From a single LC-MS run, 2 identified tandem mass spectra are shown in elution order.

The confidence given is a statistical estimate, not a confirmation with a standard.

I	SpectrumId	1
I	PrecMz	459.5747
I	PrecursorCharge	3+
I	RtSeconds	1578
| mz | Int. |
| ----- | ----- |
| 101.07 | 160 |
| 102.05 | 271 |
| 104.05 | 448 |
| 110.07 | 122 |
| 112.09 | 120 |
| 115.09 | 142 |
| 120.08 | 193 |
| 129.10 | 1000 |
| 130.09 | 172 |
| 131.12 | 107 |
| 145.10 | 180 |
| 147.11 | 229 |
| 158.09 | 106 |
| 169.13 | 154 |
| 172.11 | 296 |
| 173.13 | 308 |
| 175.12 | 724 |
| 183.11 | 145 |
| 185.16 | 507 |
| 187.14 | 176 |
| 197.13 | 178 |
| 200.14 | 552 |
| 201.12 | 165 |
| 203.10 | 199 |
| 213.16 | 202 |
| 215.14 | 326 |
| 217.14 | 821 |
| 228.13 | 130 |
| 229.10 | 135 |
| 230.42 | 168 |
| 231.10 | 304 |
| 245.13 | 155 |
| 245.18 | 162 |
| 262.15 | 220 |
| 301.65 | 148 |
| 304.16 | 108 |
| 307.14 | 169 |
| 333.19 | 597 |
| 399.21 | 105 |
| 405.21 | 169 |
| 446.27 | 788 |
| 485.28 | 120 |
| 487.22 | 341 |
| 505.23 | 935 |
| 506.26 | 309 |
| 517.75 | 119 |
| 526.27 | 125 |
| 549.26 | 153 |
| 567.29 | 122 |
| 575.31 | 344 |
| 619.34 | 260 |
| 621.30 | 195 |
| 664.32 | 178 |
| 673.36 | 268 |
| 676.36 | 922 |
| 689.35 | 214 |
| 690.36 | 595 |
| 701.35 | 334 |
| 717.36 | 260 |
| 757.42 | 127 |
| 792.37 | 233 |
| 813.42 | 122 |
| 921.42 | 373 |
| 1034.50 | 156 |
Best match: SRSSSPVTELASR
Estimated confidence: very strong, 99%
PTMs: none; Calculated mass: 1375.7056 Da; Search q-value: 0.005
Explained peaks:
505.23,b5
676.36,y6
446.27,y4
175.12,y1
333.19,y3
575.31,y5
487.22,b5-H2O
701.35,b7
102.05,imm E
673.36,a7
262.15,y2
301.65,b6++
757.42,y7-H2O
567.29,y11++
112.09,imm R-NH3
158.09,y1-NH3

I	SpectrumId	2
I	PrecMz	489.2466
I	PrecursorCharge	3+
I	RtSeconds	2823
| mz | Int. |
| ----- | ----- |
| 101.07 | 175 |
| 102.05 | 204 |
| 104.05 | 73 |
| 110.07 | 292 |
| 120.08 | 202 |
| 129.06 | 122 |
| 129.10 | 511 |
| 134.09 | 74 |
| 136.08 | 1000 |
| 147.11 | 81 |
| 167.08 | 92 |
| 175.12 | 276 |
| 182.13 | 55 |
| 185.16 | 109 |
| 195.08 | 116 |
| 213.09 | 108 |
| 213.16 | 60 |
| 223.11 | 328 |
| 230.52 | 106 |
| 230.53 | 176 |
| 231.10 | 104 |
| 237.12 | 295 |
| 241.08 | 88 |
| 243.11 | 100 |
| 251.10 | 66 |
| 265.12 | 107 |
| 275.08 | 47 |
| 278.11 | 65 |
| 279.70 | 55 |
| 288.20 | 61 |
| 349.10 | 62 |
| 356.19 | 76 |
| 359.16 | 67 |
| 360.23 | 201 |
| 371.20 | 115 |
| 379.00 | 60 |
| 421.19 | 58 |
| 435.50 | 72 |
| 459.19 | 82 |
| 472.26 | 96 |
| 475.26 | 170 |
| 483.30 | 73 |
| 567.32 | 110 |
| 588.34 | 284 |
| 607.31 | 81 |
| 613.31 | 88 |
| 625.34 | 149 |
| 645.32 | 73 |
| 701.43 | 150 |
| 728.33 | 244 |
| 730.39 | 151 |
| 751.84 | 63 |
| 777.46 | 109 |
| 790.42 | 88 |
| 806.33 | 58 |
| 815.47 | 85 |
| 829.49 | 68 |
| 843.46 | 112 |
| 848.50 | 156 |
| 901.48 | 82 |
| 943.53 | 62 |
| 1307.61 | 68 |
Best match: EETYNQLLDKGR
Estimated confidence: very strong, 98%
PTMs: none; Calculated mass: 1464.7209 Da; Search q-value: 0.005
Explained peaks:
136.08,imm Y
588.34,y5
175.12,y1
102.05,a1
360.23,y3
101.07,imm Q
475.26,y4
701.43,y6
231.10,a2
472.26,y8++
241.08,b2-H2O
356.19,int(NQL)
829.49,y7
943.53,y8
Probable co-eluting peptide: RVDPVYIHLAER/3 at m/z 489.94, with b3 371.20, b5 567.32, y5 625.34, b6 730.39, b7 843.46, y7 901.48

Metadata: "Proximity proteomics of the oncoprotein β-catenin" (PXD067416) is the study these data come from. Species sampled: Homo sapiens. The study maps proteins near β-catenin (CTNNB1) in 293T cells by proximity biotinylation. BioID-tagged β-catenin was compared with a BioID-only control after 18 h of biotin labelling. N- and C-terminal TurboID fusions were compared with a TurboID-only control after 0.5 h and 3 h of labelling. Sample details: strain: HEK293T; material: cells, streptavidin pull-down of biotinylated proteins; treatment: biotin; dose: 500 µM biotin; time: 3 h biotin labelling; medium: DMEM with 10% fetal bovine serum. Cleaved with trypsin. Instrument: LTQ Orbitrap Velos (fragmentation by HCD).